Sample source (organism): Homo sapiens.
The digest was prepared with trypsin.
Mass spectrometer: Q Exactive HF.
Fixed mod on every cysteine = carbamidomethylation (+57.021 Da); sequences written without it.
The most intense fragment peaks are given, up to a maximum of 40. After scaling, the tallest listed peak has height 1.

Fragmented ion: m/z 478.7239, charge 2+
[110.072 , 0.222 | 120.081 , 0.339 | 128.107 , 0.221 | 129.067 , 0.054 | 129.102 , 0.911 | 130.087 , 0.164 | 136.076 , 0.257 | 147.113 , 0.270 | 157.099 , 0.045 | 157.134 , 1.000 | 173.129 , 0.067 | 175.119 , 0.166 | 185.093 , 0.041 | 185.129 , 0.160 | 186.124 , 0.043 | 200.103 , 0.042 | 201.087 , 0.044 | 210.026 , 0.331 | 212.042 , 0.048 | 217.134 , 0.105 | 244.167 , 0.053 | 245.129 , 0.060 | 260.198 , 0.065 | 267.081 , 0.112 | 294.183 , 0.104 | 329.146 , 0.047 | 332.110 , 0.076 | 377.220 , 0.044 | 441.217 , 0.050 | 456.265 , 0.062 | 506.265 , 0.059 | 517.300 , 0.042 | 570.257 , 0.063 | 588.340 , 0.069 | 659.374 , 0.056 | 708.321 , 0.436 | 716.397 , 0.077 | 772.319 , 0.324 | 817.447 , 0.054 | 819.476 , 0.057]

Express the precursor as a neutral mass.
955.433 Da, where the mass equals 2 times (m/z − 1.00728).

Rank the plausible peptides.
AISDEM[Oxidation]FK, 0.99

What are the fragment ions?
157.13 -> a2 | 129.10 -> y1-H2O | 708.32 -> y6-CH4SO | 120.08 -> imm F | 772.32 -> y6 | 147.11 -> y1 | 130.09 -> y1-NH3 | 185.13 -> b2 | 294.18 -> y2 | 332.11 -> internal SDE | 570.26 -> y4 | 506.27 -> y4-CH4SO | 244.17 -> a3 | 441.22 -> y3 | 377.22 -> y3-CH4SO